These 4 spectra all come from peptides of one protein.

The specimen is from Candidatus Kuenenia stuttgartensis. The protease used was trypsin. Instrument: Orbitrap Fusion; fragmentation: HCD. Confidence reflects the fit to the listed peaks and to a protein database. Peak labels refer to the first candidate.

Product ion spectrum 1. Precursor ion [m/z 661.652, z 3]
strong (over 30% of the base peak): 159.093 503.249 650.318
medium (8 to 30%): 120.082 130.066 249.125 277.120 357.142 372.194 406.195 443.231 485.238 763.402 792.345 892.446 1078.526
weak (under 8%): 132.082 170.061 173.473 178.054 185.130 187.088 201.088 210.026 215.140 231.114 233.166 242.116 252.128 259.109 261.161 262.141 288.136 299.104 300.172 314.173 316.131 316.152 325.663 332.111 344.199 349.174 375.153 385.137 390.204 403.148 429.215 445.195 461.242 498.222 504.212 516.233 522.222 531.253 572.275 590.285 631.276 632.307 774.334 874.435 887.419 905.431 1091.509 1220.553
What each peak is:
  262.141 y_2
  349.174 y_3
  406.195 y_4
  503.249 y_5
  252.128 y_5++
  650.318 y_6
  325.663 y_6++
  763.402 y_7
  892.446 y_8
  1078.526 y_9
  277.120 b_2
  390.204 b_3
  461.242 b_4
  590.285 b_5
  792.345 b_7
  905.431 b_8
  1091.509 b_9
  1220.553 b_10
  485.238 y_5-H2O
  632.307 y_6-H2O
  874.435 y_8-H2O
  531.253 y_9-NH3++
  259.109 b_2-H2O
  372.194 b_3-H2O
  443.231 b_4-H2O
  572.275 b_5-H2O
  774.334 b_7-H2O
  887.419 b_8-H2O
  249.125 a_2
  185.130 int LA
  201.088 int AE
  233.166 int FL-CO
  242.116 int PGS
  261.161 int FL
  288.136 int WE-CO
  300.172 int LW
  314.173 int LAE
  316.131 int WE
  316.152 int SDL
  332.111 int ESD
  357.142 int PGSD
  403.148 int AESD
  429.215 int LWE
  445.195 int ESDL
  120.082 imm F
  159.093 imm W
Ranked matches:
#1 EFLAESDLWEIFPGSDK, 99%

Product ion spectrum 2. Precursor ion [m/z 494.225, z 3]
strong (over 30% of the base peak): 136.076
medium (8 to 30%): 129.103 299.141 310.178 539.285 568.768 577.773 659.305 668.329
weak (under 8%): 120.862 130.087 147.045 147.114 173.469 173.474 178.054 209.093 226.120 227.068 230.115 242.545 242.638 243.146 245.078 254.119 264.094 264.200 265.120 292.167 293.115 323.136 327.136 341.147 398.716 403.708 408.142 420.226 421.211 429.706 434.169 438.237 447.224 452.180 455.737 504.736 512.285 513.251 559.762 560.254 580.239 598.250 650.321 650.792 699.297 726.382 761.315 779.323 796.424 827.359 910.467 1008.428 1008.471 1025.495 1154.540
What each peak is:
  147.114 y_1
  310.178 y_2
  438.237 y_3
  539.285 y_4
  668.329 y_5
  796.424 y_6
  398.716 y_6++
  910.467 y_7
  455.737 y_7++
  1025.495 y_8
  513.251 y_8++
  1154.540 y_9
  577.773 y_9++
  659.305 y_10++
  327.136 b_2
  129.103 y_1-H2O
  130.087 y_1-NH3
  292.167 y_2-H2O
  420.226 y_3-H2O
  421.211 y_3-NH3
  650.321 y_5-H2O
  447.224 y_7-NH3++
  1008.471 y_8-NH3
  504.736 y_8-NH3++
  568.768 y_9-H2O++
  650.792 y_10-NH3++
  299.141 a_2
  227.068 int ED-H2O
  230.115 int TQ
  243.146 int NK
  245.078 int ED
  265.120 int YE-CO
  293.115 int YE
  408.142 int YED
  136.076 imm Y
Ranked matches:
#1 YYEDNKETQYK, 99%

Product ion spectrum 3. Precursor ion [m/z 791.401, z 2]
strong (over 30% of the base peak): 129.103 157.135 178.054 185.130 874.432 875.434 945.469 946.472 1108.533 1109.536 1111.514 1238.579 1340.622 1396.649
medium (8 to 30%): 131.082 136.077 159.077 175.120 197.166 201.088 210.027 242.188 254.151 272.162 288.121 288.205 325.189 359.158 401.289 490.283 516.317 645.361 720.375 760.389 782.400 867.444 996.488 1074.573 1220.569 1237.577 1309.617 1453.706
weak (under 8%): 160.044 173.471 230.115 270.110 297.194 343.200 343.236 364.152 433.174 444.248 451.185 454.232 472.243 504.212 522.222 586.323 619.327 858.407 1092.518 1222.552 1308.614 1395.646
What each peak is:
  175.120 y_1
  288.205 y_2
  490.283 y_4
  619.327 y_5
  720.375 y_6
  867.444 y_7
  996.488 y_8
  1111.514 y_9
  1340.622 y_11
  1453.706 y_12
  242.188 b_2
  343.236 b_3
  586.323 b_5
  1092.518 b_9
  1222.552 y_10-NH3
  945.469 b_8-H2O
  782.400 precursor-H2O++
Ranked matches:
#1 KITQDEFTEMAIR, 99%
Probable second peptide in the scan: ALSAEYANDEDIIR/2 at m/z 790.38, with b_2 185.130, b_3 272.162, b_4 343.200, y_3 401.289, b_5 472.243, y_4 516.317, y_5 645.361, y_6 760.389, y_7 874.432, y_9 1108.533, y_10 1237.577, y_11 1308.614, y_12 1395.646

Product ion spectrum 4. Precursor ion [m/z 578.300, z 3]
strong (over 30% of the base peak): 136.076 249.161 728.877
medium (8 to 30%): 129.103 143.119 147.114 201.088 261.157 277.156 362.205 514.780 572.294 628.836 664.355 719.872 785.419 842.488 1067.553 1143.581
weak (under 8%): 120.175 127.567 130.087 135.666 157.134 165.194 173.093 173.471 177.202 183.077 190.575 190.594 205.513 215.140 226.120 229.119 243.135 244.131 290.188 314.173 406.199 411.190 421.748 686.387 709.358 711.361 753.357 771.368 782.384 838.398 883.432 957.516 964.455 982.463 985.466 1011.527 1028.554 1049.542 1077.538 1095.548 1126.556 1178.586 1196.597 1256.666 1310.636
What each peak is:
  147.114 y_1
  261.157 y_2
  362.205 y_3
  686.387 y_6
  842.488 y_7
  421.748 y_7++
  957.516 y_8
  1028.554 y_9
  514.780 y_9++
  1143.581 y_10
  572.294 y_10++
  1256.666 y_11
  628.836 y_11++
  664.355 y_12++
  728.877 y_13++
  785.419 y_14++
  277.156 b_2
  406.199 b_3
  129.103 y_1-H2O
  130.087 y_1-NH3
  244.131 y_2-NH3
  173.093 y_3-NH3++
  1011.527 y_9-NH3
  719.872 y_13-H2O++
  1126.556 b_10-H2O
  249.161 a_2
  183.077 int EA-H2O
  201.088 int EA
  215.140 int LT
  229.119 int LD
  243.135 int IE
  314.173 int IEA
  136.076 imm Y
Ranked matches:
#1 YIEALDADRPNLTNK, 99%

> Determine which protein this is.
Peptidyl-prolyl cis-trans isomerase ppiD (ppiD, Q1Q206, Kuenenia stuttgartiensis).

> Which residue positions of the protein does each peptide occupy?
KITQDEFTEMAIR (47-59), YYEDNKETQYK (251-261), EFLAESDLWEIFPGSDK (364-380), YIEALDADRPNLTNK (493-507).

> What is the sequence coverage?
Residues covered: 56; residues in the protein: 582; coverage: 10%.